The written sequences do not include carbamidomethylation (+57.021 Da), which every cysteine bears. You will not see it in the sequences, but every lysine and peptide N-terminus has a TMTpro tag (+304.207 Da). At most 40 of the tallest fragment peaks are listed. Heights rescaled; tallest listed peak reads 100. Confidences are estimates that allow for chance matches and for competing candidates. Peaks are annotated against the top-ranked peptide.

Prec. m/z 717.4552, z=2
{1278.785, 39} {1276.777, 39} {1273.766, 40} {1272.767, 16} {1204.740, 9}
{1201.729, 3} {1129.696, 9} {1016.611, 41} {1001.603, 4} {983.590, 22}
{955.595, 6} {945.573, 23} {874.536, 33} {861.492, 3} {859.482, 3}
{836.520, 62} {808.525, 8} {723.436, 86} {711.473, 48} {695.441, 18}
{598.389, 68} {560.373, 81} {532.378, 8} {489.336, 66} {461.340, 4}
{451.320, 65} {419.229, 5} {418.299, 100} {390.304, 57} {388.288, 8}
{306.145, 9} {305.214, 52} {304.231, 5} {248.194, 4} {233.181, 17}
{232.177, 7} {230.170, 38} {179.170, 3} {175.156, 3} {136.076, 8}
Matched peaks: 418.299 -> b1, 723.436 -> b4, 560.373 -> b3, 598.389 -> y2, 489.336 -> b2, 451.320 -> y1, 836.520 -> b5, 390.304 -> a1, 305.214 -> intact tag, 711.473 -> y3, 1016.611 -> y6, 874.536 -> y4, 945.573 -> y5, 983.590 -> b6, 695.441 -> a4, 306.145 -> int. AAY, 808.525 -> a5, 532.378 -> a3, 136.076 -> imm. Y, 955.595 -> a6, 419.229 -> int. AAYL, 461.340 -> a2
Possible sequences:
- IAAYLFK (prob. 99%)
PTMs: only the fixed ones | Formula: C58[13C]14H114N10[15N]4O15 | Share of listed intensity explained: 78% | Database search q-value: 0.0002 | Protein's organism: Homo sapiens | Observed mass: 1432.896 Da | Residues the ladder does not order: none

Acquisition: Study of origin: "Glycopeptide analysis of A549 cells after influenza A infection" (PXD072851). Conditions of this sample: organism: Homo sapiens; influenza A virus; strain: A549; material: cells; fraction: F13. The sample was digested using trypsin. Note that fragmentation was by HCD.